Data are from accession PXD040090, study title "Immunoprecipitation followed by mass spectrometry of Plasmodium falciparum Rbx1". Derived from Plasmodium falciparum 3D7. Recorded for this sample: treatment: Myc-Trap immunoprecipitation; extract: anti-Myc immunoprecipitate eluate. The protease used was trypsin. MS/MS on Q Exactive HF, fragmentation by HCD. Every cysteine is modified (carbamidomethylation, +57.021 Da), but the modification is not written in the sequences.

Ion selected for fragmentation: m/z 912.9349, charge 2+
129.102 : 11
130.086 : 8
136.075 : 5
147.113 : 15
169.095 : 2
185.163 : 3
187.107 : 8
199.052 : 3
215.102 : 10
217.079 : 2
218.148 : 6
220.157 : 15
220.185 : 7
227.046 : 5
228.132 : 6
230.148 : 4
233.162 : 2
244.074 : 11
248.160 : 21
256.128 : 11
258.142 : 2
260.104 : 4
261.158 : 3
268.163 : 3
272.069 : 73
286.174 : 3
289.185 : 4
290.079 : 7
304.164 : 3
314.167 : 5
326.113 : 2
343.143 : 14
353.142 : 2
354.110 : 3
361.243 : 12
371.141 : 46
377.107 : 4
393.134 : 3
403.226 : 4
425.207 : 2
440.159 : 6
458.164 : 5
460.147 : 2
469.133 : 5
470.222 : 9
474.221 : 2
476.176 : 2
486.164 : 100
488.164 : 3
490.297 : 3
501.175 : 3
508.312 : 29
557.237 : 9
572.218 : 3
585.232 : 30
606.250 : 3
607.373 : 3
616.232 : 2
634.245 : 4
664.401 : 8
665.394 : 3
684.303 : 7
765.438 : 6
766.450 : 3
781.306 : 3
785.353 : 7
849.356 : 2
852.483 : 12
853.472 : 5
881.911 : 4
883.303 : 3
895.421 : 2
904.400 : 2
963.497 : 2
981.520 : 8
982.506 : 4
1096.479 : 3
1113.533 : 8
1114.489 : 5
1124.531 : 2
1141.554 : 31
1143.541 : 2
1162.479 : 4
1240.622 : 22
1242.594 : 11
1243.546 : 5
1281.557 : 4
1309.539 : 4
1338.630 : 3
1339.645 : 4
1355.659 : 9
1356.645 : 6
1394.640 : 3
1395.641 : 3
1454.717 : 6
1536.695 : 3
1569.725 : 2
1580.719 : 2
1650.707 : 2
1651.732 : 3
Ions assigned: 147.113 is y1, 248.160 is y2, 361.243 is y3, 508.312 is y4, 607.373 is y5, 664.401 is y6, 852.483 is y8, 981.520 is y9, 1141.554 is y10, 1240.622 is y11, 1454.717 is y13, 272.069 is b2, 371.141 is b3, 486.164 is b4, 585.232 is b5, 684.303 is b6, 129.102 is y1-H2O, 130.086 is y1-NH3, 230.148 is y2-H2O, 490.297 is y4-H2O, 1124.531 is y10-NH3, 354.110 is b3-NH3, 469.133 is b4-NH3, 244.074 is a2, 343.143 is a3, 557.237 is a5, 187.107 is int. VD-CO, 215.102 is int. VD, 258.142 is int. TGV, 260.104 is int. VC, 261.158 is int. FL, 290.079 is int. CE, 304.164 is int. GVF, 476.176 is int. VCES
Rank 1: CQ(-17.03)VDVVCESTGVFLTK, probability 75%
Neutral mass: 1823.855 Da